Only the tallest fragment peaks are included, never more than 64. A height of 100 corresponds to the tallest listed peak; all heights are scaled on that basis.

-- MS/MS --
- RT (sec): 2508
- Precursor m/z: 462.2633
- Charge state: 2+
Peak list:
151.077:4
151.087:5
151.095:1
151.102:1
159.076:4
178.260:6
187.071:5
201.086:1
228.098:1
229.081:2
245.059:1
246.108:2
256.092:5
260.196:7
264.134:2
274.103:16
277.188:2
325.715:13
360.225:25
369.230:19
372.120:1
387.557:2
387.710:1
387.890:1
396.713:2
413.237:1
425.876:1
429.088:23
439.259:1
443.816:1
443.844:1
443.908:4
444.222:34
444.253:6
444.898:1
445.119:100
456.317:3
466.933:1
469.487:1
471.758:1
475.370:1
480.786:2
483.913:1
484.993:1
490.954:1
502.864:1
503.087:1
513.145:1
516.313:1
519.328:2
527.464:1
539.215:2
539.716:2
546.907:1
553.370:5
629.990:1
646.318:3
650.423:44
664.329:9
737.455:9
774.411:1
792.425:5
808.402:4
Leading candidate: DASPPPVKI - 0.99
Theoretical neutral mass: 922.5124 Da
Mass error: -0.4 ppm
Explained intensity: 44%
Backbone bonds with an ion: 6 of 8
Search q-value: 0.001
From protein: Basement membrane-specific heparan sulfate proteoglycan core protein (HSPG2, P98160)
Protein positions: 2047-2055
Order not fixed by the main ion series: D1-A2, P6-V7
Ions assigned:
- 260.196: y2+
- 456.317: y4+
- 553.370: y5+
- 277.188: y5++
- 650.423: y6+
- 325.715: y6++
- 737.455: y7+
- 369.230: y7++
- 187.071: b2+
- 274.103: b3+
- 664.329: b7+
- 792.425: b8+
- 396.713: b8++
- 360.225: y7-H2O++
- 256.092: b3-H2O+
- 646.318: b7-H2O+
- 774.411: b8-H2O+
- 387.710: b8-H2O++
- 159.076: a2+
- 246.108: a3+
- 519.328: internal PPPVK

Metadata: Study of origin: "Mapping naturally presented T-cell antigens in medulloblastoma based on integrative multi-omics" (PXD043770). The sample was taken from Homo sapiens. Recorded for this sample: material: brain tumor tissue; clinical group: medulloblastoma; extract: HLA class I immunoprecipitation (W6/32). Peptides analyzed as is, no protease digest. Data were collected with CID fragmentation on Orbitrap Fusion Lumos.